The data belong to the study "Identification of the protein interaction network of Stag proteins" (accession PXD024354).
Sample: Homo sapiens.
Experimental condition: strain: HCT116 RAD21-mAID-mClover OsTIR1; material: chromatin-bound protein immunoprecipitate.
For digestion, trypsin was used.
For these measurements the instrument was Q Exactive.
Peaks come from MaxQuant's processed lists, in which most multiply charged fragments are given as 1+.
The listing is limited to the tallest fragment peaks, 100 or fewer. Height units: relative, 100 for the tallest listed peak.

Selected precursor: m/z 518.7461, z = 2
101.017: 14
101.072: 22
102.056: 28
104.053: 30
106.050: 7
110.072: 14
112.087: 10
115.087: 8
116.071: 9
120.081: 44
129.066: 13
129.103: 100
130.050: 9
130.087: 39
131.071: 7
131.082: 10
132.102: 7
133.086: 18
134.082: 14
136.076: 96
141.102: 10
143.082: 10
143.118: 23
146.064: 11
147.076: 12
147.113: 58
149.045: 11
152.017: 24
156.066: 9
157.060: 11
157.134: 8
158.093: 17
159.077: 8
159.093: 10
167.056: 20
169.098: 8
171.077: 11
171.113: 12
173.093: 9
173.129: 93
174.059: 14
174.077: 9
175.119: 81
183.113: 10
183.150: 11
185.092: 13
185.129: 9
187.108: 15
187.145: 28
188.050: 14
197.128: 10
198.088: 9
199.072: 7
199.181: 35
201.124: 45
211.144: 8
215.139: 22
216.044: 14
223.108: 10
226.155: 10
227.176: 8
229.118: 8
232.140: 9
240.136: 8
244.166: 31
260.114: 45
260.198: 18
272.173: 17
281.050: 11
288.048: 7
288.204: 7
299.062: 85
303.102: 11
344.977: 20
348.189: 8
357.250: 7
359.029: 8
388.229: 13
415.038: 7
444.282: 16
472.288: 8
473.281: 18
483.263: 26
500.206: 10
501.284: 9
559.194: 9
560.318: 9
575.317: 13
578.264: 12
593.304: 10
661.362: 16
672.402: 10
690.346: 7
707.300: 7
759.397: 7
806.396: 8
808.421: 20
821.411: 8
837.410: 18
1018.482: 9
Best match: QSMDMSPIK
Reliability: 90%
Monoisotopic mass: 1035.4729 Da
Precursor mass error: +4.6 ppm
Intensity explained: 18%
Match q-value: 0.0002
Protein's organism: Homo sapiens
Residues whose order the peaks leave open: Q1-M3
Annotated peaks:
  101.072 a(1)
  104.053 immonium M
  129.103 y(1)-H2O
  130.087 y(1)-NH3
  147.113 y(1)
  198.088 b(2)-H2O
  199.072 b(2)-NH3
  260.198 y(2)
  357.250 y(3)
  444.282 y(4)
  575.317 y(5)
  690.346 y(6)